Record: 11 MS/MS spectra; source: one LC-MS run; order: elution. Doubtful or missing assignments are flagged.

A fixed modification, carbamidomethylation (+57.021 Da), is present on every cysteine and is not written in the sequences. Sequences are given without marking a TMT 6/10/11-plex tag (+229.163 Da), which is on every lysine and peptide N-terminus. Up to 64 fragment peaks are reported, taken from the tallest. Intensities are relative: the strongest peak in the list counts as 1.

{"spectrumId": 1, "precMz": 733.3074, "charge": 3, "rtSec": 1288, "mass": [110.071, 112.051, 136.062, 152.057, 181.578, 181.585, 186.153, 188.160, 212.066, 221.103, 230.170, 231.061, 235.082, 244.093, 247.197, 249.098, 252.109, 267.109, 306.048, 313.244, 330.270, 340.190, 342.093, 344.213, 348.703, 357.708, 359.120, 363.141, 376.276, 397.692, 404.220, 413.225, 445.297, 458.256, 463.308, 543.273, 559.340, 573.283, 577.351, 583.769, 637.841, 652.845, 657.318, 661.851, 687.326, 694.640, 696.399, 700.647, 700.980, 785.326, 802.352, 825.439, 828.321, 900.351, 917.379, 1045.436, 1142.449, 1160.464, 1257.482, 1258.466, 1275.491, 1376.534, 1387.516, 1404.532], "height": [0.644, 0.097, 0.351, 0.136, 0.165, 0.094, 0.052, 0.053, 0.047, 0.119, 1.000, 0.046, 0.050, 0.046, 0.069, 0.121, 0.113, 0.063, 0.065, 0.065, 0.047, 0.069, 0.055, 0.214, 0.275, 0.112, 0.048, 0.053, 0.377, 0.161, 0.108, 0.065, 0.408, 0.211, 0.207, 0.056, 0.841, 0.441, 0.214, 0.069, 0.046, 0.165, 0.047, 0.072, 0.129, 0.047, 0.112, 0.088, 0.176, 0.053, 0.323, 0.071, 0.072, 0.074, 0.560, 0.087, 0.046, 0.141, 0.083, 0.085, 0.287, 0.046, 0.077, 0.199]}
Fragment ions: 376.28 (y1 +K), 543.27 (y2 +S[Phospho]), 657.32 (y3 +N), 397.69 (y4++ +H), 344.21 (b1 +N), 458.26 (b2 +N), 573.28 (b3 +D), 687.33 (b4 +N), 802.35 (b5 +D), 917.38 (b6 +D), 1045.44 (b7 +Q), 1160.46 (b8 +D), 1275.49 (b9 +D), 1404.53 (b10 +E), 828.32 (b12++ +HN), 445.30 (y2-H3PO4), 559.34 (y3-H3PO4), 696.40 (y4-H3PO4), 348.70 (y4-H3PO4++), 825.44 (y5-H3PO4), 413.23 (y5-H3PO4++), 785.33 (b5-NH3), 900.35 (b6-NH3), 1142.45 (b8-H2O), 1257.48 (b9-H2O), 1258.47 (b9-NH3), 1387.52 (b10-NH3), 1376.53 (a10), 700.65 (prec-H3PO4+++), 231.06 (internal DD), 244.09 (internal DQ), 249.10 (internal EH-H2O), 252.11 (internal HN), 267.11 (internal EH), 359.12 (internal DDQ), 110.07 (imm. H), 230.17 (whole tag), 700.98 (prec-H3PO4+++ isotope)
Proposed peptide: NNDNDDQDDEHNS[Phospho]K
Assignment confidence: high, 99%
Next best: n/a
Modified residues: phosphorylation on S13
Cleavages seen: 13 of 13

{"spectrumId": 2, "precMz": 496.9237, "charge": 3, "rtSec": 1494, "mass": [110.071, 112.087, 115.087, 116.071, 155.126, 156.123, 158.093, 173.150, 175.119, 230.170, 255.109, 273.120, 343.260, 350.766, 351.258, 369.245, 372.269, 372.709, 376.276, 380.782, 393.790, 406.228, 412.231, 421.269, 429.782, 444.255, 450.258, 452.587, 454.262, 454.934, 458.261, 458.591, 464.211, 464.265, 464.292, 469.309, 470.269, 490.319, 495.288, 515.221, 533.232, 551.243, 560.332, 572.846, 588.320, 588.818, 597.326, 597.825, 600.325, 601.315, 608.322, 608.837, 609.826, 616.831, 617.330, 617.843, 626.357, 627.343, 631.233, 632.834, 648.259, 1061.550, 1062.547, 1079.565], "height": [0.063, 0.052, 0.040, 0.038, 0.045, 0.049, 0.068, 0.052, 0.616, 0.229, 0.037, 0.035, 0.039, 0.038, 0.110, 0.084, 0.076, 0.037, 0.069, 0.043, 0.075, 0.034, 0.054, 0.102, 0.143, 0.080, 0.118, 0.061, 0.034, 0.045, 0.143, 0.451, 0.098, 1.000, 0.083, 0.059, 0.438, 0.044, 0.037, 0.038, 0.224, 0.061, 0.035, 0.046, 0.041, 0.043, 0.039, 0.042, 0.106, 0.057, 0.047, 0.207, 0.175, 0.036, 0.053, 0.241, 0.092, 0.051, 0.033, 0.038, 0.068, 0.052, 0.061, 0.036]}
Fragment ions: 175.12 (y1 +R), 464.21 (y4 +SSD), 372.27 (b2++ +KR), 429.78 (b3++ +D), 158.09 (y1-NH3), 273.12 (y2-NH3), 533.23 (y5-H3PO4), 648.26 (y6-H3PO4), 421.27 (b3-NH3++), 464.29 (b4-H3PO4++), 608.84 (b7-H3PO4++), 464.27 (prec-H3PO4+++), 112.09 (imm. R-NH3), 230.17 (whole tag)
Proposed peptide: KRDS[Phospho]SSDR
Assignment confidence: high, 98%
Next best: n/a
Modified residues: phosphorylation on S4
Cleavages seen: 4 of 7

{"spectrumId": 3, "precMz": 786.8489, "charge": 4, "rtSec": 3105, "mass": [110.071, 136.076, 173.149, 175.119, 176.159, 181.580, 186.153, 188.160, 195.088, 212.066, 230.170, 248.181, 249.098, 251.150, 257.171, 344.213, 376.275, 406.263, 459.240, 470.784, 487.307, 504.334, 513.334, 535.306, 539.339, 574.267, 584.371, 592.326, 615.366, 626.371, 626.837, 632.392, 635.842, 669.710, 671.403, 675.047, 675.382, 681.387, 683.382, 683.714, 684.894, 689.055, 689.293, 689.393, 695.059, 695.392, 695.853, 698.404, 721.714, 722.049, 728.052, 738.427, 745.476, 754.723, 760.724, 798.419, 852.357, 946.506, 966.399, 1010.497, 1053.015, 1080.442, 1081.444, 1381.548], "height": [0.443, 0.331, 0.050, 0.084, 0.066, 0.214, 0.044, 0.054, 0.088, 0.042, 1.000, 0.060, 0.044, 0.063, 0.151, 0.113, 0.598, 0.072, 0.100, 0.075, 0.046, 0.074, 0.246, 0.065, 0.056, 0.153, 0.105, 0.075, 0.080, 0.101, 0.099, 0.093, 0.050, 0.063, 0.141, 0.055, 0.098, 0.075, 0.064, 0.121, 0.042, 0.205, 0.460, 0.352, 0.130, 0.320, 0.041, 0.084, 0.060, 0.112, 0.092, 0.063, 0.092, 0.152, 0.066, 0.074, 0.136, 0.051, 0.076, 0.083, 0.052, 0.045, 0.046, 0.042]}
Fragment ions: 376.28 (y1 +K), 513.33 (y2 +H), 257.17 (y2++), 584.37 (y3 +A), 671.40 (y4 +S), 344.21 (b1 +N), 459.24 (b2 +D), 574.27 (b3 +D), 689.29 (b4 +D), 852.36 (b5 +Y), 966.40 (b6 +N), 1080.44 (b7 +N), 695.85 (y11-H3PO4++), 110.07 (imm. H), 136.08 (imm. Y), 230.17 (whole tag), 1081.44 (b7 isotope)
Proposed peptide: NDDDYNNNGEYLHGS[Phospho]DNNLSAHK
Assignment confidence: fairly high, 90%
Next best: n/a
Modified residues: phosphorylation on S15
Cleavages seen: 11 of 22

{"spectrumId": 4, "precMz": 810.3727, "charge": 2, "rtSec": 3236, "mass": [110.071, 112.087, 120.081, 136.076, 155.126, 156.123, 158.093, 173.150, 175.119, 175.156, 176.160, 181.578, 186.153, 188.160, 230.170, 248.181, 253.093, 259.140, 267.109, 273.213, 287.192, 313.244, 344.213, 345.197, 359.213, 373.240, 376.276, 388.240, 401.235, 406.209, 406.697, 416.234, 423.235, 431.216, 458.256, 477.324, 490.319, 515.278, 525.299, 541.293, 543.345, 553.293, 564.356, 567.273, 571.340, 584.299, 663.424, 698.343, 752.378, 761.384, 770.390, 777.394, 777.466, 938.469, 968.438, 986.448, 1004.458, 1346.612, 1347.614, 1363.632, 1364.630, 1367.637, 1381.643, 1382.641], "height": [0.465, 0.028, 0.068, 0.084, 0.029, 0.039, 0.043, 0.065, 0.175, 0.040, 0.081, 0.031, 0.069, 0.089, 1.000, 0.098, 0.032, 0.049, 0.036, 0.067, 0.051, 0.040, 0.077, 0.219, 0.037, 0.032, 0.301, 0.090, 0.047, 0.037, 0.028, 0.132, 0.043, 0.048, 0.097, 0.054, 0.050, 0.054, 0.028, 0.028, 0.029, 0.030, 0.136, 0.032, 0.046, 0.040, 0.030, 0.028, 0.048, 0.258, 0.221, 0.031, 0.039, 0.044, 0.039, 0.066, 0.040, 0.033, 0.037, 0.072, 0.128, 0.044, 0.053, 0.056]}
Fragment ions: 175.12 (y1 +R), 423.24 (y3 +FT), 938.47 (y8), 287.19 (b1 +G), 401.24 (b2 +N), 515.28 (b3 +N), 158.09 (y1-NH3), 259.14 (y2-NH3), 406.21 (y3-NH3), 584.30 (b4-H3PO4), 698.34 (b5-H3PO4), 986.45 (b8-H3PO4), 373.24 (a2), 761.38 (prec-H3PO4++), 112.09 (imm. R-NH3), 120.08 (imm. F), 230.17 (whole tag)
Proposed peptide: GNNS[Phospho]NNSSIFTR
Assignment confidence: high, 98%
Next best: n/a
Modified residues: phosphorylation on S4
Cleavages seen: 6 of 11

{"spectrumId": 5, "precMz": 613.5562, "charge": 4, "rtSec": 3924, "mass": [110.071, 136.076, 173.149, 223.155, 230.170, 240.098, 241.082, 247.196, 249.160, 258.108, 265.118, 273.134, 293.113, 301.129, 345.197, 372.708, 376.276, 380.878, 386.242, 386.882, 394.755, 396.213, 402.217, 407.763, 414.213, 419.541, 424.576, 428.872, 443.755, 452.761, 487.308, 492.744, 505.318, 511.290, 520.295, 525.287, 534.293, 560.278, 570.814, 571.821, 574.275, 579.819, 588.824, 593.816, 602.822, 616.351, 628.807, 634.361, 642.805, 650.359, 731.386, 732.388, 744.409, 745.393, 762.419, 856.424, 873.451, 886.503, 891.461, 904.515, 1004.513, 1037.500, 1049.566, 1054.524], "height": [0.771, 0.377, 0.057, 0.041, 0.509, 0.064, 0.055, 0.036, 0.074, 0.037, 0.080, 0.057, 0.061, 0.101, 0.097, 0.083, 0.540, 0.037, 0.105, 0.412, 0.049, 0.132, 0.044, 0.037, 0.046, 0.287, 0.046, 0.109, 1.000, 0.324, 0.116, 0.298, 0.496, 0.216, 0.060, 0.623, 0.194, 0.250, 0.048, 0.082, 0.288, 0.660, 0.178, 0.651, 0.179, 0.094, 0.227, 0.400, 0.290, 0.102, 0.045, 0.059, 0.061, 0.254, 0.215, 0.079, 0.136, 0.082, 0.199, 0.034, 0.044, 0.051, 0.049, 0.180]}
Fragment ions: 376.28 (y1 +K), 505.32 (y2 +E), 634.36 (y3 +E), 762.42 (y4 +Q), 891.46 (y5 +E), 1054.52 (y6 +Y), 345.20 (b1 +D), 492.74 (b4++ +KS[Phospho]D), 574.28 (b5++ +Y), 642.81 (b6++ +H), 428.87 (b6+++), 487.31 (y2-H2O), 616.35 (y3-H2O), 744.41 (y4-H2O), 745.39 (y4-NH3), 372.71 (y4-H2O++), 873.45 (y5-H2O), 1037.50 (y6-NH3), 386.24 (b3-H3PO4++), 886.50 (b4-H3PO4), 443.76 (b4-H3PO4++), 1049.57 (b5-H3PO4), 525.29 (b5-H3PO4++), 593.82 (b6-H3PO4++), 650.36 (b7-H3PO4++), 240.10 (internal EQ-H2O), 258.11 (internal EQ), 265.12 (internal YE-CO), 273.13 (internal YH-CO), 293.11 (internal YE), 301.13 (internal YH), 414.21 (internal YHI), 110.07 (imm. H), 136.08 (imm. Y), 230.17 (whole tag)
Proposed peptide: DKS[Phospho]DYHIYEQEEK
Assignment confidence: high, 99%
Next best: n/a
Modified residues: phosphorylation on S3
Cleavages seen: 10 of 12

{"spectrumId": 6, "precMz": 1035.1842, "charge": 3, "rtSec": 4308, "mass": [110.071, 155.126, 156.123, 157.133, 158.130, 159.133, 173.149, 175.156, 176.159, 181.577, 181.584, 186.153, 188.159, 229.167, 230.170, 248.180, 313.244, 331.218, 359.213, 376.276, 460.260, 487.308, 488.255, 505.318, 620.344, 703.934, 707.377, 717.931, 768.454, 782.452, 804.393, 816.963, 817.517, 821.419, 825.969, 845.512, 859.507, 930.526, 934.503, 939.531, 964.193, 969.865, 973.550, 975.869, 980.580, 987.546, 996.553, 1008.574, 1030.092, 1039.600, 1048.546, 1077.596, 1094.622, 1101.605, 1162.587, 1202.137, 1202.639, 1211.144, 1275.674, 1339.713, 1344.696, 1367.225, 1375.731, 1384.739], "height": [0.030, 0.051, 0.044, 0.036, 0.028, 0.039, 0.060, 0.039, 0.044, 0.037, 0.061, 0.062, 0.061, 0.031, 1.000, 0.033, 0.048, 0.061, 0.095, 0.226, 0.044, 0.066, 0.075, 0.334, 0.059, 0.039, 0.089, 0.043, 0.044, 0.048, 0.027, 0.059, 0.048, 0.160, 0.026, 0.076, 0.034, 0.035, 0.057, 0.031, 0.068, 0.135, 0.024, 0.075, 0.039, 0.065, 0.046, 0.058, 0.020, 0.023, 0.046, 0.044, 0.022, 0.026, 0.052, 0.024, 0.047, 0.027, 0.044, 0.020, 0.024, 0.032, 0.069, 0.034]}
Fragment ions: 376.28 (y1 +K), 505.32 (y2 +E), 620.34 (y3 +D), 707.38 (y4 +S), 821.42 (y5 +N), 934.50 (y6 +I), 1048.55 (y7 +N), 1162.59 (y8 +N), 1275.67 (y9 +I), 359.21 (b1 +E), 488.26 (b2 +E), 845.51 (b3 +K), 1008.57 (b4 +Y), 487.31 (y2-H2O), 804.39 (y5-NH3), 1344.70 (y10-H3PO4), 1077.60 (b5-H3PO4), 717.93 (b6-H3PO4++), 782.45 (b7-H3PO4++), 331.22 (a1), 460.26 (a2), 817.52 (a3), 980.58 (a4), 230.17 (whole tag)
Proposed peptide: EEKYS[Phospho]KES[Phospho]INNINSDEK
Assignment confidence: high, 99%
Next best: n/a
Modified residues: phosphorylation on S5 and phosphorylation on S8
Cleavages seen: 13 of 16

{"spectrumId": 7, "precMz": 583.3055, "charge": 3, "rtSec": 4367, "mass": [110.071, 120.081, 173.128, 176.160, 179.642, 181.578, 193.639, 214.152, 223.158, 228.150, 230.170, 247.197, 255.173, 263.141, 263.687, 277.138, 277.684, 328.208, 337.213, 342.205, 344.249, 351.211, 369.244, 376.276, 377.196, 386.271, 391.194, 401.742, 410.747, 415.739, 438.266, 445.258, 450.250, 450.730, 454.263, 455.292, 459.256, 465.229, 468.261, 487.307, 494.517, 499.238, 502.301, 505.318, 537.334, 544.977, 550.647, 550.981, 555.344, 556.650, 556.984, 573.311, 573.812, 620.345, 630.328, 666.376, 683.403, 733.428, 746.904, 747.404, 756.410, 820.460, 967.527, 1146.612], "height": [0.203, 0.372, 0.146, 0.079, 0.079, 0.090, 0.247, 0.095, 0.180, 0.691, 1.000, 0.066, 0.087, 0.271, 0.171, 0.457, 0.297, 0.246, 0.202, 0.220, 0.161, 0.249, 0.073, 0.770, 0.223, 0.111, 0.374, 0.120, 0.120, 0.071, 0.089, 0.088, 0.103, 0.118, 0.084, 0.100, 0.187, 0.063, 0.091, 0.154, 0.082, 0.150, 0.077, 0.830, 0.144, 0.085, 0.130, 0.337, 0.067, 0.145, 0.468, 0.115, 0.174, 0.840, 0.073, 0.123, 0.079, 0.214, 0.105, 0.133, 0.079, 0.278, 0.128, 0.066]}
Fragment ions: 376.28 (y1 +K), 505.32 (y2 +E), 620.35 (y3 +D), 733.43 (y4 +L), 820.46 (y5 +S), 967.53 (y6 +F), 386.27 (b1 +R), 193.64 (b1++), 277.14 (b2++ +S[Phospho]), 391.19 (b4++ +VE), 487.31 (y2-H2O), 455.29 (b2-H3PO4), 228.15 (b2-H3PO4++), 277.68 (b3-H3PO4++), 683.40 (b4-H3PO4), 342.21 (b4-H3PO4++), 415.74 (b5-H3PO4++), 459.26 (b6-H3PO4++), 499.24 (b6-H2O++), 573.31 (b8-H3PO4++), 550.65 (prec-H3PO4+++), 120.08 (imm. F), 230.17 (whole tag)
Proposed peptide: RS[Phospho]VEFSLDEK
Assignment confidence: high, 99%
Next best: n/a
Modified residues: phosphorylation on S2
Cleavages seen: 8 of 9

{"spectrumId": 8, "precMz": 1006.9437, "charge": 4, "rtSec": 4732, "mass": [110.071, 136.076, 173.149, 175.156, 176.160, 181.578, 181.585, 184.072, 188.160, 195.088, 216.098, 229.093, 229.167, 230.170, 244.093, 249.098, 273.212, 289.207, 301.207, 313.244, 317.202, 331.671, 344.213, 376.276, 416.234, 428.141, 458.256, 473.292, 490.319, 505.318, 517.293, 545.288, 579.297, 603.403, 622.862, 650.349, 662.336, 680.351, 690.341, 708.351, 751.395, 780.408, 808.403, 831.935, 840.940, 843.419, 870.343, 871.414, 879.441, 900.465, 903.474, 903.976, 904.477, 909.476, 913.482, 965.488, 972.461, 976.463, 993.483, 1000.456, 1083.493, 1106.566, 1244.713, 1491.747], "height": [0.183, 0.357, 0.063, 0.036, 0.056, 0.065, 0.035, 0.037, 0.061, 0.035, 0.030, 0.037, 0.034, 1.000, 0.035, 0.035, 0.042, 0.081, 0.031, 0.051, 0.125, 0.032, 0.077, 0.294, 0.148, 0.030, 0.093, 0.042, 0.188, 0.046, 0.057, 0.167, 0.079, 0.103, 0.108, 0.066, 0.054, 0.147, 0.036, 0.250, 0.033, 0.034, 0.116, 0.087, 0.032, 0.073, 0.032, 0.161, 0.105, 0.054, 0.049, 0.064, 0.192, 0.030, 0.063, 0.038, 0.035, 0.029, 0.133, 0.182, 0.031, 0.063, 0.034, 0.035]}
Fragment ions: 376.28 (y1 +K), 490.32 (y2 +N), 603.40 (y3 +L), 1244.71 (y8), 622.86 (y8++), 344.21 (b1 +N), 458.26 (b2 +N), 545.29 (b3 +S), 708.35 (b4 +Y), 871.41 (b5 +Y), 1000.46 (b6 +E), 473.29 (y2-NH3), 831.94 (y12-H3PO4++), 900.47 (y13-H3PO4++), 690.34 (b4-H2O), 1083.49 (b7-CH4SO), 517.29 (a3), 680.35 (a4), 843.42 (a5), 972.46 (a6), 195.09 (internal HG), 216.10 (internal NT), 229.09 (internal NN), 244.09 (internal NE), 110.07 (imm. H), 136.08 (imm. Y), 230.17 (whole tag)
Proposed peptide: NNSYYEM[Oxidation]NNNTYMNEHGYT[Phospho]DIENERLNK
Assignment confidence: low, 40%
Next best: NNSYYEMNNNT[Phospho]YM[Oxidation]NEHGYTDIENERLNK, very low, 25%; NNSYYEM[Oxidation]NNNT[Phospho]YMNEHGYTDIENERLNK, very low, 20%; NNSYYEM[Oxidation]NNNTY[Phospho]MNEHGYTDIENERLNK, very low, 10%

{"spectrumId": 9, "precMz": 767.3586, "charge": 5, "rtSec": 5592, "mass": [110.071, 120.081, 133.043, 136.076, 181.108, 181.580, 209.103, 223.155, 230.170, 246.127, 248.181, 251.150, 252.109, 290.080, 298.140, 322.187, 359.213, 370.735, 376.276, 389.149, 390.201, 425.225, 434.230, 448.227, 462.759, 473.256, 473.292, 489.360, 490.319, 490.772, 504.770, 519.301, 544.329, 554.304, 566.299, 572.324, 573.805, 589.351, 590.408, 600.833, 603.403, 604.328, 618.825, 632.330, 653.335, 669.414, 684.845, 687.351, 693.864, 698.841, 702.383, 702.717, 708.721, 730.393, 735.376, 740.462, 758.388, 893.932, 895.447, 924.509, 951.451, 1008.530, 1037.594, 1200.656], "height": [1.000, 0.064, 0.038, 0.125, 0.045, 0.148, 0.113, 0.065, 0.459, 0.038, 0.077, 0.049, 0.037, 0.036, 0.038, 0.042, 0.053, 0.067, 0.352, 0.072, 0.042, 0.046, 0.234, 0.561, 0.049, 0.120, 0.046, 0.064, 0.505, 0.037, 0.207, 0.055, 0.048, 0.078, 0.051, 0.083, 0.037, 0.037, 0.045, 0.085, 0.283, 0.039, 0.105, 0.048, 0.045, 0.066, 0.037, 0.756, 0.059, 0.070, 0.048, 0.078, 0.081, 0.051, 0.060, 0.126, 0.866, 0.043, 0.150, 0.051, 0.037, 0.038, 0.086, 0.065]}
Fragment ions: 376.28 (y1 +K), 490.32 (y2 +N), 603.40 (y3 +L), 740.46 (y4 +H), 370.74 (y4++), 359.21 (b1 +E), 473.26 (b2 +N), 572.32 (b3 +V), 687.35 (b4 +D), 758.39 (b5 +A), 895.45 (b6 +H), 448.23 (b6++), 1008.53 (b7 +I), 504.77 (b7++), 554.30 (b8++ +V), 618.83 (b9++ +E), 698.84 (b10++ +C), 473.29 (y2-NH3), 924.51 (y6-H3PO4), 462.76 (y6-H3PO4++), 1037.59 (y7-H3PO4), 519.30 (y7-H3PO4++), 1200.66 (y8-H3PO4), 600.83 (y8-H3PO4++), 693.86 (y10-H3PO4++), 893.93 (y14-H3PO4++), 544.33 (a3), 730.39 (a5), 181.11 (internal AH-CO), 209.10 (internal AH), 223.16 (internal HI-CO), 251.15 (internal HI), 252.11 (internal HN), 290.08 (internal EC), 322.19 (internal AHI), 389.15 (internal VEC), 110.07 (imm. H), 133.04 (imm. C(cam)), 136.08 (imm. Y), 230.17 (whole tag)
Proposed peptide: ENVDAHIVECISTHNGNDNGEYIS[Phospho]DHLNK
Assignment confidence: high, 99%
Next best: n/a
Modified residues: phosphorylation on S24
Cleavages seen: 14 of 28

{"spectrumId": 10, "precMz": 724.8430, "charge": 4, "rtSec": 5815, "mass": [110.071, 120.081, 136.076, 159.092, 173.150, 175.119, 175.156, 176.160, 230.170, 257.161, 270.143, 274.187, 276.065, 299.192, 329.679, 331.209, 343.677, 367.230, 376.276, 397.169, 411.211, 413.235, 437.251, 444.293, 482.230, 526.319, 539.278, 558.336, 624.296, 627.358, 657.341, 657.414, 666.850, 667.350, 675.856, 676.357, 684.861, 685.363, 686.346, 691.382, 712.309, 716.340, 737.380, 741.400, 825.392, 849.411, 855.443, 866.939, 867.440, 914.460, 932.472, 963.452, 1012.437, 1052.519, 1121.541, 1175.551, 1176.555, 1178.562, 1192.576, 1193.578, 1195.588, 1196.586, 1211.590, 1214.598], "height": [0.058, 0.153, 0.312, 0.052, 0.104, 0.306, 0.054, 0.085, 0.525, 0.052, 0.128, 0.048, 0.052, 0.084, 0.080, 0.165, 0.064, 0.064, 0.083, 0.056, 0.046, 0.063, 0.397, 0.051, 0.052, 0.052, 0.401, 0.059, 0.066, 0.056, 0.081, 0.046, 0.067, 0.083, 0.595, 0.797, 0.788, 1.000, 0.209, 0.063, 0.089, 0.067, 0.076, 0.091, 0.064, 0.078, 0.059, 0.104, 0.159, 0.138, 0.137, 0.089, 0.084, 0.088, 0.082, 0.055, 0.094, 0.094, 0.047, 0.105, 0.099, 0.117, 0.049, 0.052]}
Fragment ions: 175.12 (y1 +R), 274.19 (y2 +V), 331.21 (y3 +G), 444.29 (y4 +I), 558.34 (y5 +N), 367.23 (b1 +H), 539.28 (b3 +GD), 270.14 (b3++), 686.35 (b4 +F), 343.68 (b4++), 849.41 (b5 +Y), 963.45 (b6 +N), 482.23 (b6++), 257.16 (y2-NH3), 627.36 (y6-H3PO4), 741.40 (y7-H3PO4), 855.44 (y8-H3PO4), 866.94 (b11-H3PO4++), 110.07 (imm. H), 120.08 (imm. F), 136.08 (imm. Y), 230.17 (whole tag), 867.44 (b11-H3PO4++ isotope)
Proposed peptide: HGDFYNIKS[Phospho]DDLNNS[Phospho]NIGVR
Assignment confidence: high, 99%
Next best: n/a
Modified residues: phosphorylation on S9 and phosphorylation on S15
Cleavages seen: 10 of 19

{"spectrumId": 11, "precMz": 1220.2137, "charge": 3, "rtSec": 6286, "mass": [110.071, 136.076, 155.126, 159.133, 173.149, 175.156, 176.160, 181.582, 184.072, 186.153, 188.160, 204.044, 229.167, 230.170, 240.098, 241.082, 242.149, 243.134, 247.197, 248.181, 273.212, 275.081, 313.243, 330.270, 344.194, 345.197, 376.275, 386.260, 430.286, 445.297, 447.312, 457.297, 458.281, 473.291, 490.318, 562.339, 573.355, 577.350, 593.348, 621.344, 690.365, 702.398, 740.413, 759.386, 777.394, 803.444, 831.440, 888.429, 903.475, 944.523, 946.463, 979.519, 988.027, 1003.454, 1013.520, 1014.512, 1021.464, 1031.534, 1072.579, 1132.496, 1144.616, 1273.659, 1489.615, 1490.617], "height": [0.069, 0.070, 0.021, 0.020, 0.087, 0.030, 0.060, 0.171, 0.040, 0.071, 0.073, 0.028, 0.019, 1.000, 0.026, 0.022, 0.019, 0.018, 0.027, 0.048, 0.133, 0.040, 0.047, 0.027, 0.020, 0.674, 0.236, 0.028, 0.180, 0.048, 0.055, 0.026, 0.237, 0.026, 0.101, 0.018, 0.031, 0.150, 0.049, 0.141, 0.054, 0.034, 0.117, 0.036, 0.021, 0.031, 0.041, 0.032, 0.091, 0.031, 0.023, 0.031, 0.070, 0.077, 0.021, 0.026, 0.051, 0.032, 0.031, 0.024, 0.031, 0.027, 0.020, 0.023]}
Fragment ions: 376.28 (y1 +K), 490.32 (y2 +N), 577.35 (y3 +S), 740.41 (y4 +Y), 903.48 (y5 +Y), 1031.53 (y6 +Q), 1144.62 (y7 +L), 1273.66 (y8 +E), 345.20 (b1 +D), 458.28 (b2 +I), 621.34 (b3 +Y), 473.29 (y2-NH3), 1013.52 (y6-H2O), 1014.51 (y6-NH3), 690.37 (b4-H3PO4), 777.39 (b5-H3PO4), 1021.46 (b7-H3PO4), 430.29 (a2), 593.35 (a3), 242.15 (internal LQ), 243.13 (internal EL), 136.08 (imm. Y), 230.17 (whole tag)
Proposed peptide: DIYS[Phospho]SEDEQNNS[Phospho]KQEELQYYSNK
Assignment confidence: medium, 65%
Next best: DIYSS[Phospho]EDEQNNS[Phospho]KQEELQYYSNK, very low, 30%

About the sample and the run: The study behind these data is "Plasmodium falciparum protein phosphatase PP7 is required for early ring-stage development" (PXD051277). Taxon: Plasmodium falciparum 3D7. Sample details: strain: 3D7 DiCre PP7-HA:loxP; material: schizonts (saponin-lysed parasite pellet); medium: RPMI 1640 with Albumax II in human erythrocytes; extract: SMOAC phosphopeptide enrichment, basic reversed-phase fractionation; tmt channels: vehicle (DMSO) vs rapamycin-induced PP7 disruption, 5 each; fraction: fraction 4. Digestion: trypsin. The fragmentation method was HCD, and the measurements were made on Orbitrap Eclipse.